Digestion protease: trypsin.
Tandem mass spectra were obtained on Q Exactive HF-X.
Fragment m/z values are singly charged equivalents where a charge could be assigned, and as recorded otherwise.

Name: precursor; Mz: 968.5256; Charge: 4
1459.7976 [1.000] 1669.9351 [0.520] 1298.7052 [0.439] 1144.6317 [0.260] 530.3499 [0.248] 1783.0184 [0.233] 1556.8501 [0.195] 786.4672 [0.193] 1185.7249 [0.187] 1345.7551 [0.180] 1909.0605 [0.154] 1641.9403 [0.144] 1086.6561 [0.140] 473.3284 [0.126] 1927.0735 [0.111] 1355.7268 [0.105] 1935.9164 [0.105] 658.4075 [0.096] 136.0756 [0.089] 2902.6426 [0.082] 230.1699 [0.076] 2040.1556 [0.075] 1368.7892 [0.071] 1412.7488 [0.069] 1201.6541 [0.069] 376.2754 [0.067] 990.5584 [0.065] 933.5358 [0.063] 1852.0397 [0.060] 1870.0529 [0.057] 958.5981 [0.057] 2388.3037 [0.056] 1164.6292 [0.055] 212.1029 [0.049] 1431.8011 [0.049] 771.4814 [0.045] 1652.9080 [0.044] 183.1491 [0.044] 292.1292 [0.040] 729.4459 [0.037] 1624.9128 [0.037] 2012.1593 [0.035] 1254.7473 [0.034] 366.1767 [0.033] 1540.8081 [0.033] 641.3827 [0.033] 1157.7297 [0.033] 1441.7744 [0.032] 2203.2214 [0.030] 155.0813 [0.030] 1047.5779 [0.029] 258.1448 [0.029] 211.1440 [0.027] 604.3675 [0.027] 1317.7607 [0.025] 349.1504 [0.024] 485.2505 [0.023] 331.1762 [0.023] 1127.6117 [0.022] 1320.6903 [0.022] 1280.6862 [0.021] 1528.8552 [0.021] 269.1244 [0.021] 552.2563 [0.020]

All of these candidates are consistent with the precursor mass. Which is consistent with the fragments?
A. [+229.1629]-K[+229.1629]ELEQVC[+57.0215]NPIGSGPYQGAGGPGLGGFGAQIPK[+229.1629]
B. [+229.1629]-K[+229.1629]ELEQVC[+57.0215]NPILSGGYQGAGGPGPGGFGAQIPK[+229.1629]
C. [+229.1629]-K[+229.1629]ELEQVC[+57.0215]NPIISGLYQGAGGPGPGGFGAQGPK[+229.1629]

C fits best. Totals of matched b and y ions: 10 for A, 13 for B and 28 for C.

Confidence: confident
Annotated peaks:
- 136.0756: Y immonium
- 155.0813: internal GP
- 183.1491: internal PI-CO
- 211.1440: internal PI
- 212.1029: internal NP
- 230.1699: whole tag
- 258.1448: internal ISG
- 269.1244: internal GGPG
- 292.1292: internal YQ
- 349.1504: internal YQG
- 366.1767: internal PGPGG
- 376.2754: y1+
- 473.3284: y2+
- 530.3499: y3+
- 641.3827: y4-NH3+
- 658.4075: y4+
- 729.4459: y5+
- 786.4672: y6+
- 933.5358: y7+
- 958.5981: b4+
- 990.5584: y8+
- 1047.5779: y9+
- 1086.6561: b5+
- 1127.6117: y10-NH3+
- 1144.6317: y10+
- 1157.7297: a6+
- 1185.7249: b6+
- 1201.6541: y11+
- 1298.7052: y12+
- 1317.7607: a7+
- 1345.7551: b7+
- 1355.7268: y13+
- 1412.7488: y14+
- 1431.8011: a8+
- 1459.7976: b8+
- 1528.8552: a9+
- 1540.8081: y16+
- 1556.8501: b9+
- 1641.9403: a10+
- 1652.9080: b10-NH3+
- 1669.9351: b10+
- 1783.0184: b11+
- 1852.0397: b12-H2O+
- 1870.0529: b12+
- 1909.0605: b13-H2O+
- 1927.0735: b13+
- 2012.1593: a14+
- 2040.1556: b14+
- 2203.2214: b15+
- 2388.3037: b17+